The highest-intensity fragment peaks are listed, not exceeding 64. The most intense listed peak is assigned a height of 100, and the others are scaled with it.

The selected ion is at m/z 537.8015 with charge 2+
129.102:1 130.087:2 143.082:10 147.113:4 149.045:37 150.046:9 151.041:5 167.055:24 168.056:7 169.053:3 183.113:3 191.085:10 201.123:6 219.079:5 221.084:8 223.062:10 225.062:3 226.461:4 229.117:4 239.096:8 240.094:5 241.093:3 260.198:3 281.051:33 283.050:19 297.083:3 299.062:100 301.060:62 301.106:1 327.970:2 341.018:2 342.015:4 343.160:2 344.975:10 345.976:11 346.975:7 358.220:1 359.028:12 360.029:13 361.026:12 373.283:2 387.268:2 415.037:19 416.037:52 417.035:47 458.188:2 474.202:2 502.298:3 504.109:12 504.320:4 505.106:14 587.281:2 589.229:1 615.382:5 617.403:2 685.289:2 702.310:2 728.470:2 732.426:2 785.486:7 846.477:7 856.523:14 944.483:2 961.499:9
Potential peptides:
#1 SMAGLIDLVR (0.90)
Modified residues: none | Calculated monoisotopic mass: 1073.5903 Da | Cleavages seen: 6 of 9 | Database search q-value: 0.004 | Order not shown by the fragments: S1-M2, L8-R10
Peak assignments: 191.09 is a2, 219.08 is b2, 387.27 is y3, 502.30 is y4, 615.38 is y5, 728.47 is y6, 785.49 is y7, 856.52 is y8

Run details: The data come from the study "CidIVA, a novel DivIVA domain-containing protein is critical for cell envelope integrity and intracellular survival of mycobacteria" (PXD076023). Sample details: organism: Mycobacterium smegmatis; material: cell lysate immunoprecipitate; treatment: anti-FLAG pull-down; time: 12 h growth. Proteins were digested with trypsin. Setup: orbitrap, HCD.